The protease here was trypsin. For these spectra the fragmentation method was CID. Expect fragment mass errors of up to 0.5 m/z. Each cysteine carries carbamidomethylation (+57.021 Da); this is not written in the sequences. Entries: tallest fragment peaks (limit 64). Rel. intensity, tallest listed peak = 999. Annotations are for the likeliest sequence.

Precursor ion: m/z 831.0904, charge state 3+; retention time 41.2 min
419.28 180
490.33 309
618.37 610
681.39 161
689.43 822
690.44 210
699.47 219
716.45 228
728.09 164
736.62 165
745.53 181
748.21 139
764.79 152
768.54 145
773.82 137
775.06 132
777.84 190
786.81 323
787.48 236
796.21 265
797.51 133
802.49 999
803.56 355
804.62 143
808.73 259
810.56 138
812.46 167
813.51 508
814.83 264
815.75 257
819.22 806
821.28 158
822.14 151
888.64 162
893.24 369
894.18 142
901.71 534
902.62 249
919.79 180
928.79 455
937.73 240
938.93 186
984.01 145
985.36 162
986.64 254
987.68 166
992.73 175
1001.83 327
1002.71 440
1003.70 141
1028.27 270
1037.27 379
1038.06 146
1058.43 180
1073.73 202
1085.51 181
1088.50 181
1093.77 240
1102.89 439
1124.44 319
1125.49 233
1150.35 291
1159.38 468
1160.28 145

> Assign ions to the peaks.
m/z 802.49: y7+
m/z 689.43: y6+
m/z 618.37: y5+
m/z 901.71: y8+
m/z 1159.38: b24++
m/z 1002.71: y9+
m/z 1102.89: b23++
m/z 1037.27: b22++
m/z 1001.83: b21++
m/z 490.33: y4+
m/z 1028.27: b22-H2O++
m/z 796.21: b17++
m/z 902.62: y8+ isotope
m/z 1093.77: b23-H2O++
m/z 716.45: b7+
m/z 690.44: y6+ isotope
m/z 1073.73: y10+
m/z 745.53: b16++ or y22+++
m/z 419.28: y3+
m/z 992.73: b21-H2O++
m/z 888.64: y18++
m/z 1003.70: y9+ isotope
m/z 797.51: b8-H2O+

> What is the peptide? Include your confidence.
VASKTNDVAGDGTTTATVLAQAMIR - 0.99

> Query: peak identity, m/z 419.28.
m/z 419.28 represents y3+, namely the last 3 residues (MIR), charge 1+.